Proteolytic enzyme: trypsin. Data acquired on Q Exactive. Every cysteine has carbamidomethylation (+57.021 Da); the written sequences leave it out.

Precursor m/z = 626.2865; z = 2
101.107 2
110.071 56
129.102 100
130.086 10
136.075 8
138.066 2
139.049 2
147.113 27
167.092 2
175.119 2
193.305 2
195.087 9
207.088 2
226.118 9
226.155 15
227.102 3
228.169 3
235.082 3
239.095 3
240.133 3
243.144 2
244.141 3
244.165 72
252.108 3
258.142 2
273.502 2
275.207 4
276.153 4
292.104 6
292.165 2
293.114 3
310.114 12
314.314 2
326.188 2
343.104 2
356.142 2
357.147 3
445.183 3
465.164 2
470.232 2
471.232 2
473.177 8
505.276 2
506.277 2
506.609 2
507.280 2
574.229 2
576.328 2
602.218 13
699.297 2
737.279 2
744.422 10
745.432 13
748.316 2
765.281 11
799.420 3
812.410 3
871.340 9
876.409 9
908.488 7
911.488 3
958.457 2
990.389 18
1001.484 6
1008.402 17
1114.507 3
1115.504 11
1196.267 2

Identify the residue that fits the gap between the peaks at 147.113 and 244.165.
The spacing of 97.052 matches proline (P), whose residue mass is 97.053.

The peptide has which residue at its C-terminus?
That is lysine (K).

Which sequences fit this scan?
HGDYEYKDPK (confidence 99%)

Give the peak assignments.
129.102 y1-H2O; 244.165 y2; 110.071 imm(H); 147.113 y1; 990.389 b8-H2O; 1008.402 b8; 226.155 y2-H2O; 602.218 b5; 310.114 b3; 765.281 b6; 130.086 y1-NH3; 195.087 b2; 136.075 imm(Y); 473.177 b4; 292.104 b3-H2O; 445.183 a4; 1114.507 y9; 293.114 YE internal; 101.107 imm(K); 292.165 YK internal; 465.164 GDYE internal; 167.092 a2

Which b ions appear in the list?
b2, b3, b4, b5, b6 and b8.

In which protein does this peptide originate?
FDX2 (MEDL_1070, A0A8S3PNU8), residues 20 to 29.